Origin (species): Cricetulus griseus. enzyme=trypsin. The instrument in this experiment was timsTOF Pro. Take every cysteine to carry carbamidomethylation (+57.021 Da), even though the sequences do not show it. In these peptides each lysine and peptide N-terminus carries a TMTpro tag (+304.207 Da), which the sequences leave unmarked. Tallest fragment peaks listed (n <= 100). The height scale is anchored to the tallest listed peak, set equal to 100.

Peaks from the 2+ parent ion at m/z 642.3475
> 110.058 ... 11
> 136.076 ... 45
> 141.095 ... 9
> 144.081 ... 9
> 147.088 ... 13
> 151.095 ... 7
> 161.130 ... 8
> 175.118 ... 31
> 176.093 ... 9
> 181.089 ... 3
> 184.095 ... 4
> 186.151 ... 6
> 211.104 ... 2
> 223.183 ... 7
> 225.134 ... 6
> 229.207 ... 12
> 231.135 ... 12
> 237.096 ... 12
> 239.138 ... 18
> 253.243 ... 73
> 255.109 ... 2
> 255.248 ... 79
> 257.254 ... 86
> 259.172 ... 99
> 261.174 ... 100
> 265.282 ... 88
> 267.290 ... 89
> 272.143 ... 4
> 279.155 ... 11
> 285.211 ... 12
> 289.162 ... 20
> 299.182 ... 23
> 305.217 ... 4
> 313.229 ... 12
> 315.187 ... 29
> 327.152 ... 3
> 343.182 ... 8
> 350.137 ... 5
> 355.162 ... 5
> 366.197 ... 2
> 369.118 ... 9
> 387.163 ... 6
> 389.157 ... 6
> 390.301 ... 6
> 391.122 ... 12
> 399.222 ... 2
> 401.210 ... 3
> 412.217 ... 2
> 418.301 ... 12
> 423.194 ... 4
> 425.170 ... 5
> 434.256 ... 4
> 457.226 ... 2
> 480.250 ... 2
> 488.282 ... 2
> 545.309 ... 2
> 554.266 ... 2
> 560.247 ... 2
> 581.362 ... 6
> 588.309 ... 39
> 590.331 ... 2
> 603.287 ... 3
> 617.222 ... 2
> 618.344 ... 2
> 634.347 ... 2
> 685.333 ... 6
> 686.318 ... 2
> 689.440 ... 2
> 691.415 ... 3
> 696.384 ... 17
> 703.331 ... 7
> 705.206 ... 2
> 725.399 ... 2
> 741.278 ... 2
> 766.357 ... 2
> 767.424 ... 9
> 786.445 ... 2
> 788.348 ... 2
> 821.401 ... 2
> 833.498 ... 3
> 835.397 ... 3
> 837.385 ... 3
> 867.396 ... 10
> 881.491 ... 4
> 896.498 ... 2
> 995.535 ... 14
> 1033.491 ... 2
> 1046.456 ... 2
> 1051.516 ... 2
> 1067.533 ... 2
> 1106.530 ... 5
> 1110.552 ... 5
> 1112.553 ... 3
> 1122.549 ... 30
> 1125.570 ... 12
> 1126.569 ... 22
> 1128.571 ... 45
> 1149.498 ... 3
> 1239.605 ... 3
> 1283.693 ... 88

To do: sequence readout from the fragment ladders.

The precursor at m/z 642.3475, charge 2+, has a neutral mass of 1282.680 Da.

Here is the y series, read from the C-terminus and starting from water plus a proton (19.018):
y1 175.118: +156.100 = R
y2 289.162: +114.044 = N
y ion 588.309: +299.147 = a gap (could be L/I + W, in either order)
y ion 703.331: +115.022 = D
MH+ exceeds the last y ion by 580.36, corresponding to a gap (could be L/I + Y, after taking off the terminal +304.21, in either order)

b ions in order from the N-terminus, measured from a proton (1.007):
b1 418.301: +417.294 = L/I with the terminal +304.21
b2 581.362: +163.061 = Y
b3 696.384: +115.022 = D
b4 767.424: +71.040 = A
b6 995.535: +228.111 = a gap (could be D + L/I, or E + V, or M + P, in either order)
MH+ - H2O - last b ion: 270.14 = a gap (could be N + R, in either order)

That gives LYDA[gap 228.111]NR; these steps do not settle the rest. Any L could be I.

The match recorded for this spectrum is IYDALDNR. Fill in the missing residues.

- LD: calculated 228.111, observed 228.111
Peptide mass: 1282.684 Da (calculated).

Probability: 99%
Matched peaks:
imm. Y 136.076
y1 175.118
y2 289.162
y3-NH3 387.163
a1 390.301
b1 418.301
b2 581.362
y5 588.309
y6-H2O 685.333
y6-NH3 686.318
b3 696.384
y6 703.331
b4 767.424
b6 995.535
prec 1283.693